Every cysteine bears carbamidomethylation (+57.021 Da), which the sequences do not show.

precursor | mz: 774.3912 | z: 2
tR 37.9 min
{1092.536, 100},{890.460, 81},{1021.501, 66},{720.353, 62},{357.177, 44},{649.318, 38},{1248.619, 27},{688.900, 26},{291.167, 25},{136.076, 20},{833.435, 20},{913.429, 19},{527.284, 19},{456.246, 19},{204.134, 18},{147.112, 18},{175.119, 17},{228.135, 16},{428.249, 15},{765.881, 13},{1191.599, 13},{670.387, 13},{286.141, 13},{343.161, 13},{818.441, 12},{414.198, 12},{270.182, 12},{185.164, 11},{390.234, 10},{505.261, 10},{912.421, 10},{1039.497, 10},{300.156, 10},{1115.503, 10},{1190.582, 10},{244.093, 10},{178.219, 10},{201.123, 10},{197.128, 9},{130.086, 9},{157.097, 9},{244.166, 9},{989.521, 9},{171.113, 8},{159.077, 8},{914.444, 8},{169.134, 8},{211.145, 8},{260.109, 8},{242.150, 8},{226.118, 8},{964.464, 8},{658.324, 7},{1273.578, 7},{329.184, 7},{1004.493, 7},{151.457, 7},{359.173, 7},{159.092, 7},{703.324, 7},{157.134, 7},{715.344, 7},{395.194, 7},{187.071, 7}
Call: no peptide assigned
Precursor neutral mass: 1546.768 Da

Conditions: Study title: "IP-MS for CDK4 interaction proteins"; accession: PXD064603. Sample organism: Homo sapiens. Sample details: strain: HEK-293T; material: cells; genotype: Flag-CDK4 overexpression; treatment: anti-Flag immunoprecipitation; time: 48 h after transfection; extract: Flag M2-agarose pull-down, SDS-PAGE. Proteins were digested with trypsin. Instrument used: Orbitrap Fusion Lumos. Fragmentation used: HCD.